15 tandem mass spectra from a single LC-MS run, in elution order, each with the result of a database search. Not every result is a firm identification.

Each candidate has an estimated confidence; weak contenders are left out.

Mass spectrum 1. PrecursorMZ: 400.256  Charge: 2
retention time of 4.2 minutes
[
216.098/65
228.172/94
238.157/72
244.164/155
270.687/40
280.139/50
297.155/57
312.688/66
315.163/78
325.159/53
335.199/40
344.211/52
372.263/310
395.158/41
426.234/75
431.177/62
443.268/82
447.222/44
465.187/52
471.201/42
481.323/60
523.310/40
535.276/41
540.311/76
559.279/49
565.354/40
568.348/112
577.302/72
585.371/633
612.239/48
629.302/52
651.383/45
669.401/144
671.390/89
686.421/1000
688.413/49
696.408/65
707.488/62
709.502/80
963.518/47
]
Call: ITNVKPK, 0.60; or none of these, 0.40
Fragment annotation:
- y_6, 686.421
- y_5, 585.371
- y_3, 372.263
- y_2, 244.164
- y_6-NH3, 669.401
- y_5-NH3, 568.348
- VK internal, 228.172
- TN internal, 216.098
- y_6-NH3^2+, 335.199

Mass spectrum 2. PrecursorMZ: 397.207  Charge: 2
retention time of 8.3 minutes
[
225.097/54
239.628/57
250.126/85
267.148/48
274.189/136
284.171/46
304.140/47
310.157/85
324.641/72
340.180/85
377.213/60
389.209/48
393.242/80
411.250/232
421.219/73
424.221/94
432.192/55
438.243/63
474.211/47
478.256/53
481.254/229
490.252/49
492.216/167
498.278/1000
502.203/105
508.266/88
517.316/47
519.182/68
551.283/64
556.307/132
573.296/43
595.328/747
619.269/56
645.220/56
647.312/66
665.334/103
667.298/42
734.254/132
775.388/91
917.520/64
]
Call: (pyro)-QSPSHVR, 0.50; or none of these, 0.50
Fragment annotation:
- y_4, 498.278
- y_5, 595.328
- y_3, 411.250
- y_4-NH3, 481.254
- y_2, 274.189
- b_5-H2O, 502.203
- y_6-NH3, 665.334
- PSHV internal, 421.219
- SH internal, 225.097

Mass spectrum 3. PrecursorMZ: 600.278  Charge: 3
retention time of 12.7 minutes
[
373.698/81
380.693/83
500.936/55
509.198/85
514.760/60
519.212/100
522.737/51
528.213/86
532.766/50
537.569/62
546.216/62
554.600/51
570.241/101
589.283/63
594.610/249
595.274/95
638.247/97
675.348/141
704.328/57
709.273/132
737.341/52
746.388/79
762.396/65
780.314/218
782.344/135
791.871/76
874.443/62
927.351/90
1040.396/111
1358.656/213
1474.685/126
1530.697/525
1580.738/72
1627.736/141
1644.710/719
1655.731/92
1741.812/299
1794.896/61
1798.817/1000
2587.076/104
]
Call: unidentified
A peptide near this m/z would explain some peaks: KNTPYAAQM(ox)AAEDC(cam)SK [z=3] - y_5 638.247, b_6 675.348, b_7 746.388, y_7 780.314, b_8 874.443, y_8 927.351

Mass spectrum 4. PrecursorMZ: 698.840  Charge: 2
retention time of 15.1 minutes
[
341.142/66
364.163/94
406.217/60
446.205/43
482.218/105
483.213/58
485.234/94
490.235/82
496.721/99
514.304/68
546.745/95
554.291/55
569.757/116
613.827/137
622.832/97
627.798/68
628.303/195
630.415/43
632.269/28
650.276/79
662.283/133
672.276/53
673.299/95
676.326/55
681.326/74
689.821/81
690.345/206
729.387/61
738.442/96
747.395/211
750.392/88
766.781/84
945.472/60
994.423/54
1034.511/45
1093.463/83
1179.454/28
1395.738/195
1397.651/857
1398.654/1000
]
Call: AAGYATDPKYPDK, 0.75; or none of these, 0.25
Fragment annotation:
- y_6, 747.395
- b_7, 650.276
- y_11^2+, 627.798
- y_6-H2O, 729.387
- y_8-H2O, 945.472
- y_9, 1034.511
- b_7-H2O, 632.269

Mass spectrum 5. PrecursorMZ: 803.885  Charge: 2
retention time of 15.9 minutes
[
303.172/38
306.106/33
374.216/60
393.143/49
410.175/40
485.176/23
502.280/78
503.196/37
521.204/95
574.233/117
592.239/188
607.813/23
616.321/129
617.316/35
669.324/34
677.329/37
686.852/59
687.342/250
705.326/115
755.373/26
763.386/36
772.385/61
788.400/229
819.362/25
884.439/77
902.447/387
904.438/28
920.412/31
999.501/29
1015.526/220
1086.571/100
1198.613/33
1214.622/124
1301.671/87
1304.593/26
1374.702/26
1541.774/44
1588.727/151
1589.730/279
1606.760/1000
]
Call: not identified

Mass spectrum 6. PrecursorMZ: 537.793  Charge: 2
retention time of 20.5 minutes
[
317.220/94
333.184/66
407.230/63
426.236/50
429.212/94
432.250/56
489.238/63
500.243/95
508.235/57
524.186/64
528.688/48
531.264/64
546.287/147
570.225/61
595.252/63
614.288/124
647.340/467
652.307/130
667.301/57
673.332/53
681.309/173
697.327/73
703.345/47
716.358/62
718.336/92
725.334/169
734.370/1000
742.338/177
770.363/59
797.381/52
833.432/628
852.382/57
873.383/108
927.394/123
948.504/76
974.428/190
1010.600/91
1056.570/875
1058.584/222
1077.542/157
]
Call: unknown

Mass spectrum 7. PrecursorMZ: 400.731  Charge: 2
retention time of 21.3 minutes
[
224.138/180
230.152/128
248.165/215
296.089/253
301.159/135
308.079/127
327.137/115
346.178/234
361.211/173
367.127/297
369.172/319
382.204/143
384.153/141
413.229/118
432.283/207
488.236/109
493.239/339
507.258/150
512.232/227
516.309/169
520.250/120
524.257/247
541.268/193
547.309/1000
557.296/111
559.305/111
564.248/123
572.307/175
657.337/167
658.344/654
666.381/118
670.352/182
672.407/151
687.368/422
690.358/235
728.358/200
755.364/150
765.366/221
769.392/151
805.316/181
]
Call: no confident match

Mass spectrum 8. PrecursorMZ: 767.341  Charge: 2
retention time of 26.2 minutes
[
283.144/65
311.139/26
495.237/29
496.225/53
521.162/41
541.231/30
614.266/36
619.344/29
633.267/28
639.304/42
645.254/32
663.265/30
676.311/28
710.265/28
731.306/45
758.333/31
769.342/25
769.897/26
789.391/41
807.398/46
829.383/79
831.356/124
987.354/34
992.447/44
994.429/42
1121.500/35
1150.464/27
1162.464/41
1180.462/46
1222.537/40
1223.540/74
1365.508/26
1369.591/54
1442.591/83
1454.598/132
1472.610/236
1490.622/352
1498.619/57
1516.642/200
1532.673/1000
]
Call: not identified

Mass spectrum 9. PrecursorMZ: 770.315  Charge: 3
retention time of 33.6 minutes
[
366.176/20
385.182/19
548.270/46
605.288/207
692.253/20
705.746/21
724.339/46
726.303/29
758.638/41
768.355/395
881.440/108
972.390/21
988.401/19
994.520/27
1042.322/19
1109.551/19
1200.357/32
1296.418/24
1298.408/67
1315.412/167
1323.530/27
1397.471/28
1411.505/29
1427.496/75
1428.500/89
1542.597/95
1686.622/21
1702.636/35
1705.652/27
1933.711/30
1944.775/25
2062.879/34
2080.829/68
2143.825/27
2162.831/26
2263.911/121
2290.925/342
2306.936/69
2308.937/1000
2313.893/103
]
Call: unassigned

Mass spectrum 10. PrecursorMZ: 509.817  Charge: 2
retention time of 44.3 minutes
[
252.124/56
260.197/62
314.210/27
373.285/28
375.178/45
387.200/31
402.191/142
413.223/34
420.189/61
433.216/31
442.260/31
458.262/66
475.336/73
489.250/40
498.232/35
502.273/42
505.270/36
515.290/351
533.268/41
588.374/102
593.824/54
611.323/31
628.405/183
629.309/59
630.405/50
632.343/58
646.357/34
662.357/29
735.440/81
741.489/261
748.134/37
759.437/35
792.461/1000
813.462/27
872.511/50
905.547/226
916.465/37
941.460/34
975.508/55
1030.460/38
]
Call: LIGFNTLIK, 0.99
Formula: C49H83N11O12
Calculated monoisotopic mass: 1017.6223 Da
Fragment annotation:
- y_7, 792.461
- y_8, 905.547
- y_5, 588.374
- y_6, 735.440
- y_2, 260.197
- GFNT internal, 420.189
- b_7, 759.437
- b_6, 646.357
- y_3, 373.285

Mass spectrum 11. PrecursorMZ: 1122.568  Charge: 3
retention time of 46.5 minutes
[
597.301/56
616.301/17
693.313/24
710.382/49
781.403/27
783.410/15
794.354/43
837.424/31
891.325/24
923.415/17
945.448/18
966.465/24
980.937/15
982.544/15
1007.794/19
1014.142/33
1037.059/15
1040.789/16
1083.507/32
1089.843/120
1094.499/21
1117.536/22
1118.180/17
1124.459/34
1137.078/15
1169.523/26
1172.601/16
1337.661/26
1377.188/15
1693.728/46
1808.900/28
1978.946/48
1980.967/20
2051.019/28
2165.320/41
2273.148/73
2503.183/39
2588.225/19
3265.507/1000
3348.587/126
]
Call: no reliable match

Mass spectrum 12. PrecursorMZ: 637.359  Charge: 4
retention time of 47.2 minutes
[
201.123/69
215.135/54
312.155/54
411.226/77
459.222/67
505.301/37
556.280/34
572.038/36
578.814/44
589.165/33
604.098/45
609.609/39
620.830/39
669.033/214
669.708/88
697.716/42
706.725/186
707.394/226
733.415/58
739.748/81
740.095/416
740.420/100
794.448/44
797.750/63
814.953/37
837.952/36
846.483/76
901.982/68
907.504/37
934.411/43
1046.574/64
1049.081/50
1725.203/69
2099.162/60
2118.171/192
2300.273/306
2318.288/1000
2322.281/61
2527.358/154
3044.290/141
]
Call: unidentified

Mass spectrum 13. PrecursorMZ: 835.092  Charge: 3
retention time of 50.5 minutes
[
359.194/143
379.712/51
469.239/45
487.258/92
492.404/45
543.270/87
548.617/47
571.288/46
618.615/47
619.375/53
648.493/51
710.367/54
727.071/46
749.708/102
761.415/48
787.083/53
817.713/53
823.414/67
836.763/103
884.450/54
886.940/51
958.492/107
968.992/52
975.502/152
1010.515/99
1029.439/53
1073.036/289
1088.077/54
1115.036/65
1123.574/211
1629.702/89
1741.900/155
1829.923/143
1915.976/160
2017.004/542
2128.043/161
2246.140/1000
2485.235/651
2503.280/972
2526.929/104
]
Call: unassigned

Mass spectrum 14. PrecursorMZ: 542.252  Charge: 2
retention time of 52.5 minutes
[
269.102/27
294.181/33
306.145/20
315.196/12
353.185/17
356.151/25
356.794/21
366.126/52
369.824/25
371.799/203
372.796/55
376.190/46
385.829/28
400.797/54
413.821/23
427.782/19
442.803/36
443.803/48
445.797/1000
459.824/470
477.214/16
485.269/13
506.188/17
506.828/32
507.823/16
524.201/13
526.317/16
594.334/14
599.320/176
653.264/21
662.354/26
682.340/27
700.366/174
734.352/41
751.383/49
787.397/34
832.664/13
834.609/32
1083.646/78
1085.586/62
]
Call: unknown

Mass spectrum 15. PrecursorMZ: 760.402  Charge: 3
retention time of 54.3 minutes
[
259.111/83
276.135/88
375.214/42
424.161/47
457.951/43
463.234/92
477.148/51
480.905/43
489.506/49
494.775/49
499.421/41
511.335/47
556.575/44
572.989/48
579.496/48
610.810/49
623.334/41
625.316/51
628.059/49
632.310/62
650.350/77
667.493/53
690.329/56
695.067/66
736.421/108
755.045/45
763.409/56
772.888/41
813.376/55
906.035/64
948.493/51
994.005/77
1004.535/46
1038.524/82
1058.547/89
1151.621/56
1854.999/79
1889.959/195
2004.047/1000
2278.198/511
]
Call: unknown

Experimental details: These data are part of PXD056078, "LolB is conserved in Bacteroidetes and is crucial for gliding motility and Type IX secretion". Source organism: Flavobacterium johnsoniae. Digested with trypsin. Instrument of acquisition: timsTOF Pro.